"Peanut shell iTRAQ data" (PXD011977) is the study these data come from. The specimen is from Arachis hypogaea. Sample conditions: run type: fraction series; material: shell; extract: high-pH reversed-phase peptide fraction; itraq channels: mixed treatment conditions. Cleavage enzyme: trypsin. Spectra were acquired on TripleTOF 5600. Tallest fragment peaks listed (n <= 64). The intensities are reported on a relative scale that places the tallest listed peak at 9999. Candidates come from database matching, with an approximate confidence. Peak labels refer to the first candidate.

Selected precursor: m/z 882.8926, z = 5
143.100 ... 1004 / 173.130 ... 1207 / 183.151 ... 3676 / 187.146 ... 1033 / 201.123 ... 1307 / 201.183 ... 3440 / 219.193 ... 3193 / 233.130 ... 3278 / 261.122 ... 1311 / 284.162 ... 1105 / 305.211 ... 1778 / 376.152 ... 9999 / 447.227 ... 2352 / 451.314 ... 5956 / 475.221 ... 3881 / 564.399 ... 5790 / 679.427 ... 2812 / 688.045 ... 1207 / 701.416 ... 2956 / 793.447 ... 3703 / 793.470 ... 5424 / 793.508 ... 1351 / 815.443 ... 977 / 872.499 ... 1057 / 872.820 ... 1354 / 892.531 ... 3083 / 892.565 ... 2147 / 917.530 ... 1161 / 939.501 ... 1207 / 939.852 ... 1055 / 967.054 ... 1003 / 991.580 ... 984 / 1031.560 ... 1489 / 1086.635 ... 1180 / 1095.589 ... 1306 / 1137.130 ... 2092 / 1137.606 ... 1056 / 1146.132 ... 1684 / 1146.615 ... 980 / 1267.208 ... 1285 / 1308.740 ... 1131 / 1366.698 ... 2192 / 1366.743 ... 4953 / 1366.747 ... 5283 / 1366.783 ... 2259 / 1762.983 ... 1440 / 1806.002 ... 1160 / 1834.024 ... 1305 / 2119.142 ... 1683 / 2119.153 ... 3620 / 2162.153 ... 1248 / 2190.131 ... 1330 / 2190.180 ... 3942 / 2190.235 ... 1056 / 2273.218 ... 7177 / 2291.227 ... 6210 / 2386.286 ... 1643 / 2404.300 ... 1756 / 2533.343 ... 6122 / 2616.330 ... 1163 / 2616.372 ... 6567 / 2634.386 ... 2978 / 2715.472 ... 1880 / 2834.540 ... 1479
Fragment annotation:
451.314 y1 +K[iTRAQ8plex]
564.399 y2 +L
679.427 y3 +D
793.470 y4 +N
892.531 y5 +V
1366.747 y9
1146.615 y18++
872.499 b5
701.416 b7++ +PK[iTRAQ8plex]
1834.024 b11
917.530 b11++
967.054 b12++ +V
1031.560 b13++ +E
688.045 b13+++
2119.153 b14 +G
2190.180 b15 +A
1095.589 b15++
2291.227 b16 +T
1146.132 b16++
2404.300 b17 +L
2533.343 b18 +E
1267.208 b18++
2634.386 b19 +T
2834.540 b21 +VT
2273.218 b16-H2O
1137.130 b16-H2O++
1137.606 b16-NH3++
2386.286 b17-H2O
2616.372 b19-H2O
2715.472 b20-H2O
201.123 int. TV
261.122 int. PY
305.211 tag ion
Putative IDs:
#1 [iTRAQ8plex]-RQPEGPK[iTRAQ8plex]PGFMVEGATLETVTPIPYDVVNDLK[iTRAQ8plex]: 0.99
Modifications: an iTRAQ 8-plex tag on the N-terminus, an iTRAQ 8-plex tag on K7 and an iTRAQ 8-plex tag on K32
Molecular formula: C178[13C]21H321N48[15N]3O58S
Calculated mass: 4409.4073 Da
Share of listed intensity explained: 58%
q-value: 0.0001
Neutral mass: 4409.427 Da
Order not shown by the fragments: R1-G5, P6-K7, P8-M11, V20-T21, P22-I23, P24-V27